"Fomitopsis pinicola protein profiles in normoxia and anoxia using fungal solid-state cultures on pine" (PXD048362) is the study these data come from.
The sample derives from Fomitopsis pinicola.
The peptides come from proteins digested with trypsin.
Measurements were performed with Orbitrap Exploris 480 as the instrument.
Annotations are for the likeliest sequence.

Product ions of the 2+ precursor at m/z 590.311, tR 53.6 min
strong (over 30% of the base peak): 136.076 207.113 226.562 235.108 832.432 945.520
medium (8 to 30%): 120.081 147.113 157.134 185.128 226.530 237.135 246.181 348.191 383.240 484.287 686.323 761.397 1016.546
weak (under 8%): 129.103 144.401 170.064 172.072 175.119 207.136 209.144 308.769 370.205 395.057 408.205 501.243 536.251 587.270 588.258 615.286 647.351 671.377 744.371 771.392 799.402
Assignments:
| m/z | ion |
|---|---|
| 147.113 | y_1 +K |
| 246.181 | y_2 +V |
| 383.240 | y_3 +H |
| 484.287 | y_4 +T |
| 647.351 | y_5 +Y |
| 761.397 | y_6 +N |
| 832.432 | y_7 +A |
| 945.520 | y_8 +L |
| 1016.546 | y_9 +A |
| 235.108 | b_2 +YA |
| 348.191 | b_3 +L |
| 129.103 | y_1-H2O |
| 744.371 | y_6-NH3 |
| 408.205 | y_7-NH3^2+ |
| 207.113 | a_2 |
| 157.134 | int. AL-CO |
| 185.128 | int. AL |
| 237.135 | int. HV |
| 501.243 | int. YTHV |
| 136.076 | imm Y |
Proposed peptide: YALANYTHVK (confidence 99%)
Elemental formula: C55H82N14O15; Monoisotopic mass: 1178.6084 Da; Observed mass: 1178.607 Da; Residues the ladder does not order: none